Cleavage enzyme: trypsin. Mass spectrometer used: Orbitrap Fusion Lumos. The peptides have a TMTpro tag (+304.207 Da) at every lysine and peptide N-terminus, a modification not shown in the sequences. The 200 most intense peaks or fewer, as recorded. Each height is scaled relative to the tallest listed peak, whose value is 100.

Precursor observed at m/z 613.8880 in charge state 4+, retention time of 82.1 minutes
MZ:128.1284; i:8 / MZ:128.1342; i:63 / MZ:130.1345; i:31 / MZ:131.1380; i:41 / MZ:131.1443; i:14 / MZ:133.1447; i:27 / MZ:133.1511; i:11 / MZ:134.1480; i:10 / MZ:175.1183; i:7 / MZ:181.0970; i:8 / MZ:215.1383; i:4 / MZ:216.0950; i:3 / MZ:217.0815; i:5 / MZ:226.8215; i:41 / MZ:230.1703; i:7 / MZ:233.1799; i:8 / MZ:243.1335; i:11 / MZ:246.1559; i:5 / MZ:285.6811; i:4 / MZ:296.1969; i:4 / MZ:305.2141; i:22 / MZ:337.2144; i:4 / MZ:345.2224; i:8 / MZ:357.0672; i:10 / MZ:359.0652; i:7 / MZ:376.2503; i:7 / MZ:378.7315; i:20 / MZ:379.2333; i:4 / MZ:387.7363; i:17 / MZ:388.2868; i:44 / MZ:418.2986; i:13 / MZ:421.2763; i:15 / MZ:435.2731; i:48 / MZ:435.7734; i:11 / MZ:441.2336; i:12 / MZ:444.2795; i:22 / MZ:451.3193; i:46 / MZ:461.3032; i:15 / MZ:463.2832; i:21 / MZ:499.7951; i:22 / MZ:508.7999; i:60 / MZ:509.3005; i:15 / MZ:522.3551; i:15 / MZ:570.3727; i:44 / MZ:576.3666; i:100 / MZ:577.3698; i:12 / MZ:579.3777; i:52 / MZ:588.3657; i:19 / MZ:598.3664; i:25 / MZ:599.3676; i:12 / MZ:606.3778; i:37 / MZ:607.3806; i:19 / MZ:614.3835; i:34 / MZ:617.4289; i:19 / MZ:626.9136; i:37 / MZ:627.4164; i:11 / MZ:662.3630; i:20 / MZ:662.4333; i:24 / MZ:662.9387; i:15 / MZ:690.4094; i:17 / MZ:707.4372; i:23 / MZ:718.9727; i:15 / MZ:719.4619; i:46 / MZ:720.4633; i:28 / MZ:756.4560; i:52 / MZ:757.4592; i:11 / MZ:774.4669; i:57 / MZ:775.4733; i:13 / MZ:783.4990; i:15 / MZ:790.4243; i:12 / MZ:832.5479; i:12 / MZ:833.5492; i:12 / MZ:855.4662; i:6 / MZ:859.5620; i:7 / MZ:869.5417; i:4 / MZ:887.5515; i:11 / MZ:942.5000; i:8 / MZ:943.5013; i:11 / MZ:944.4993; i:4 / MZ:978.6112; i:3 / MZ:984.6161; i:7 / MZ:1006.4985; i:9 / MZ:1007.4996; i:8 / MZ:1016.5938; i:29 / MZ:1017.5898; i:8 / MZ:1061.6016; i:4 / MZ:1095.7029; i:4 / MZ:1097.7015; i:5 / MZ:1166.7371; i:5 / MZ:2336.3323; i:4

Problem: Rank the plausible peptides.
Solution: ASLPTIELALKQGAK, probability 99%

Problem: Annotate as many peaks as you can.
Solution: 128.13 reporter ion; 128.13 reporter ion; 130.13 reporter ion; 131.14 reporter ion; 131.14 reporter ion; 133.14 reporter ion; 133.15 reporter ion; 134.15 reporter ion; 215.14 int. TI; 243.13 int. IE; 305.21 intact tag; 376.25 b1; 441.23 int. PTIE; 451.32 y1; 463.28 b2; 522.36 y2; 570.37 y5 2+; 576.37 b3; 577.37 b3 13C; 579.38 y3; 617.43 int. ALK; 626.91 y6 2+; 627.42 y6 2+ 13C; 662.43 y7 2+; 662.94 y7 2+ 13C; 690.41 y4-NH3; 707.44 y4; 718.97 y8 2+; 756.46 b5-H2O; 757.46 b5-H2O 13C; 774.47 b5; 775.47 b5 13C; 783.50 y9 2+; 859.56 a6; 869.54 b6-H2O; 887.55 b6; 1016.59 b7; 1017.59 b7 13C
Apparently also in the isolation window: LTSLLSEQGIM(ox)VAR (3+, m/z 613.35): 175.12 y1; 246.16 y2; 345.22 y3; 606.38 b3; 662.36 y6; 719.46 b4; 790.42 y7; 832.55 b5; 1006.50 y9